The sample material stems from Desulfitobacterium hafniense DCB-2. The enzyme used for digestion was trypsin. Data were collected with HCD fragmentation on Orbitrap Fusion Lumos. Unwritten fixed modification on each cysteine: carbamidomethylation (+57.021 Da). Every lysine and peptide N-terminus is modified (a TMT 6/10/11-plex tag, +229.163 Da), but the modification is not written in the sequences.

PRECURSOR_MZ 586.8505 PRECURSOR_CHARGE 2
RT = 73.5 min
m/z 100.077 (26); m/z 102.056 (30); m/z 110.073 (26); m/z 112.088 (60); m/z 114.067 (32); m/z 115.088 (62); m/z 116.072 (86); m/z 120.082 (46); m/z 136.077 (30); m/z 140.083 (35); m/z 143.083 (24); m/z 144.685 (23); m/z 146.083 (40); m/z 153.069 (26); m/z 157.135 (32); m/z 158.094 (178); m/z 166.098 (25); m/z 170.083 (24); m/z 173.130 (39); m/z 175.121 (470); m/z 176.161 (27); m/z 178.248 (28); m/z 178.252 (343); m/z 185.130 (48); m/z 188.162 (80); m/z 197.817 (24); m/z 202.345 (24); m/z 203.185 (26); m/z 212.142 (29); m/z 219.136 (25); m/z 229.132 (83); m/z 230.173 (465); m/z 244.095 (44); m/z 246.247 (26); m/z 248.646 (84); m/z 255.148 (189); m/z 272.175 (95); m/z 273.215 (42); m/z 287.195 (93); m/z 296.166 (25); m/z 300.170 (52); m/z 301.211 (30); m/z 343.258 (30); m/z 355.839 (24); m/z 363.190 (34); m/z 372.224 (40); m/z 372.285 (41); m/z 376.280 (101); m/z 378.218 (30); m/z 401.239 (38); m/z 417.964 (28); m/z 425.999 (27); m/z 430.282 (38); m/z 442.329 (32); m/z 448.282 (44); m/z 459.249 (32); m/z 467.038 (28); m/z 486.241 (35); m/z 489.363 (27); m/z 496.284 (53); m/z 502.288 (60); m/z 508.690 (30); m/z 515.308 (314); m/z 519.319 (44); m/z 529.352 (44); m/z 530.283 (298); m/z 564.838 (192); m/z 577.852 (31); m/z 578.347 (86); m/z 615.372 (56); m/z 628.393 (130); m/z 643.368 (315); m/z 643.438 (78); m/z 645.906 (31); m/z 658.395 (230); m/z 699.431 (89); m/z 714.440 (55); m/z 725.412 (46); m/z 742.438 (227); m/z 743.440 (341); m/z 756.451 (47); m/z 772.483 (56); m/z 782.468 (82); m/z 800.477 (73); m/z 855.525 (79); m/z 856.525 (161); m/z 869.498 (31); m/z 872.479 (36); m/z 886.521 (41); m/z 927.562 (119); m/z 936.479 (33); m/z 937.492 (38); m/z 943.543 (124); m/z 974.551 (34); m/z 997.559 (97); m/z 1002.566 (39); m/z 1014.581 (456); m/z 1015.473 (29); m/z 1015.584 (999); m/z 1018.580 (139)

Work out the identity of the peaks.
* 112.088 = imm R-NH3
* 158.094 = y1-NH3+
* 175.121 = y1+
* 230.173 = cleaved tag
* 255.148 = y2-NH3+
* 272.175 = y2+
* 287.195 = b1+
* 372.285 = a2+
* 515.308 = b3+
* 577.852 = prec-H2O++
* 628.393 = b4+
* 658.395 = y6+
* 699.431 = b5+
* 772.483 = a6+
* 782.468 = b6-H2O+
* 800.477 = b6+

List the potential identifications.
- GIDLATTPR [0.99]

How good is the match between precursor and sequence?
That is an error of +8.6 ppm, since the calculated m/z is 586.8455.

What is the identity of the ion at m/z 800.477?
You are looking at b6+ at m/z 800.477, which corresponds to the first 6 residues (GIDLAT), charge 1+.

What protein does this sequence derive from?
DUF445 domain-containing protein (Dhaf_4524, B8FWM7), residues 188 to 196.